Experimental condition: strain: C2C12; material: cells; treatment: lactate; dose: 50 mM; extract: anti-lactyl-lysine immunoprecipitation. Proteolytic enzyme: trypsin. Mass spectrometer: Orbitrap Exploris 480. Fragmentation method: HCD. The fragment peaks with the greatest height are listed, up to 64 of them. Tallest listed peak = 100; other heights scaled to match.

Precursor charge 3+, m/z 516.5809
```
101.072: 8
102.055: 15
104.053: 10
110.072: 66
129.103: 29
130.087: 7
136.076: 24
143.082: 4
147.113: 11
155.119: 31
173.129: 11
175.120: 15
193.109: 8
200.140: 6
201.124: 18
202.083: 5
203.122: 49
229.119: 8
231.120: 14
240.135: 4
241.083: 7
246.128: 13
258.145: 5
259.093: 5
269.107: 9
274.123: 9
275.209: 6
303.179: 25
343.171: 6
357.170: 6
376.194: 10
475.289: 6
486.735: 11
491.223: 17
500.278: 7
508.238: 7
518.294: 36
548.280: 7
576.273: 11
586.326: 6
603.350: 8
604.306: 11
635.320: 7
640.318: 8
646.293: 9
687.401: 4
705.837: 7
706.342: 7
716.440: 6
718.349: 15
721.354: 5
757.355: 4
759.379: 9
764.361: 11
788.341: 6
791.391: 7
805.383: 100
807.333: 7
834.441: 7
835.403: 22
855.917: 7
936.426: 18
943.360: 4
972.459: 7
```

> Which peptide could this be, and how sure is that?
#1 HMLGHHAEMEISR	0.99

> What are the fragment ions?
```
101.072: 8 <?>
102.055: 15 <immonium E>
104.053: 10 <immonium M>
110.072: 66 <immonium H>
129.103: 29 <?>
130.087: 7 <?>
136.076: 24 <?>
143.082: 4 <?>
147.113: 11 <?>
155.119: 31 <?>
173.129: 11 <?>
175.120: 15 <y1>
193.109: 8 <?>
200.140: 6 <?>
201.124: 18 <?>
202.083: 5 <?>
203.122: 49 <?>
229.119: 8 <?>
231.120: 14 <?>
240.135: 4 <?>
241.083: 7 <?>
246.128: 13 <?>
258.145: 5 <?>
259.093: 5 <?>
269.107: 9 <b2>
274.123: 9 <?>
275.209: 6 <?>
303.179: 25 <?>
343.171: 6 <?>
357.170: 6 <b6++>
376.194: 10 <?>
475.289: 6 <?>
486.735: 11 <y8++>
491.223: 17 <?>
500.278: 7 <?>
508.238: 7 <?>
518.294: 36 <?>
548.280: 7 <a5>
576.273: 11 <b5>
586.326: 6 <?>
603.350: 8 <?>
604.306: 11 <?>
635.320: 7 <y5>
640.318: 8 <y11++>
646.293: 9 <?>
687.401: 4 <?>
705.837: 7 <y12++>
706.342: 7 <y12++ iso1>
716.440: 6 <?>
718.349: 15 <?>
721.354: 5 <?>
757.355: 4 <?>
759.379: 9 <?>
764.361: 11 <y6>
788.341: 6 <?>
791.391: 7 <?>
805.383: 100 <?>
807.333: 7 <?>
834.441: 7 <?>
835.403: 22 <y7>
855.917: 7 <?>
936.426: 18 <?>
943.360: 4 <?>
972.459: 7 <y8>
```